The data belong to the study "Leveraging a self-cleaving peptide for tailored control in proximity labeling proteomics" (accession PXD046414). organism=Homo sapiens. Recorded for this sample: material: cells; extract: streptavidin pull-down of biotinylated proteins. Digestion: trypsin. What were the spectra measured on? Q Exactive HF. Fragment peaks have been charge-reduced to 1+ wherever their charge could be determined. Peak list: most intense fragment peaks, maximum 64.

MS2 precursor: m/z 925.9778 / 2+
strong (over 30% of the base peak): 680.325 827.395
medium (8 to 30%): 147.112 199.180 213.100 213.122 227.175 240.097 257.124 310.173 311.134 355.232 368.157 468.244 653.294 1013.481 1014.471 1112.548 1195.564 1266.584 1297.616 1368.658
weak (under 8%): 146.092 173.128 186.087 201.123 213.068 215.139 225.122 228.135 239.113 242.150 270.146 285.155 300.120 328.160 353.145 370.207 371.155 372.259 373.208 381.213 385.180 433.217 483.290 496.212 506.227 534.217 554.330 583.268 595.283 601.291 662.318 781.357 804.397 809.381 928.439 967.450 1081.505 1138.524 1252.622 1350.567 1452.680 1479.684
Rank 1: IIQQAGQVWFPDSAYK
Confidence in the match: 99%
PTMs: none
Monoisotopic mass: 1849.9363 Da
Error: +2.6 ppm
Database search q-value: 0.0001
Protein match: Acetyl-CoA carboxylase 2 (ACACB, O00763)
Protein positions: 2121-2136
Measured neutral mass: 1849.941 Da
Interpreted peaks:
680.325,y6
827.395,y7
199.180,a2
468.244,y4
1297.616,y11
257.124,int QQ
1013.481,y8
1112.548,y9
1368.658,y12
310.173,y2
227.175,b2
355.232,b3
147.112,y1
534.217,int PDSAY
242.150,int IQ
285.155,int GQV
371.155,int PDSA
300.120,int PDS
186.087,int GQ
583.268,y5
385.180,int QQAG
483.290,b4
370.207,int IQQ
554.330,b5
809.381,y7-H2O
381.213,y3
662.318,y6-H2O
228.135,int QV
328.160,int QQA
1479.684,y13-NH3